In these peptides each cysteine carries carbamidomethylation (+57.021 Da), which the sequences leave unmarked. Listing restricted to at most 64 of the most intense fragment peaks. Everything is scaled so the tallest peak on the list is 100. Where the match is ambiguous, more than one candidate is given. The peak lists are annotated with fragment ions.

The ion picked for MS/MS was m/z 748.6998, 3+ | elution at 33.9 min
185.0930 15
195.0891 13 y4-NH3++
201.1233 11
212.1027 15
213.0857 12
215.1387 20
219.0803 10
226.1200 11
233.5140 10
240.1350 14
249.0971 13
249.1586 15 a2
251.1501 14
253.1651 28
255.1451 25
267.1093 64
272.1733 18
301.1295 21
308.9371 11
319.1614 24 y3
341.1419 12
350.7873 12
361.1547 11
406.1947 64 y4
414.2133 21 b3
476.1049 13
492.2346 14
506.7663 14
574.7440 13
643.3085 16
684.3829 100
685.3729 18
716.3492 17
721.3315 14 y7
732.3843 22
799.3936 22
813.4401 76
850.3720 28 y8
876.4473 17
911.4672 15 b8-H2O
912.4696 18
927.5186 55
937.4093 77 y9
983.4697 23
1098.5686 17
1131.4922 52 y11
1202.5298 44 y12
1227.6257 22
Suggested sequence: LYHETAITLAGHSESVESGDK (fairly high)
Mods: none
Chemical formula: C96H150N26O36
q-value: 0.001
Protein's organism: Leishmania mexicana

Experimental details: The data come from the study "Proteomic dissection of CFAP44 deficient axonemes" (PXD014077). The biological material was derived from Leishmania mexicana MHOM/GT/2001/U1103. Proteins were cut into peptides with trypsin. The peptide ions were fragmented by HCD; the mass spectrometer was Q Exactive.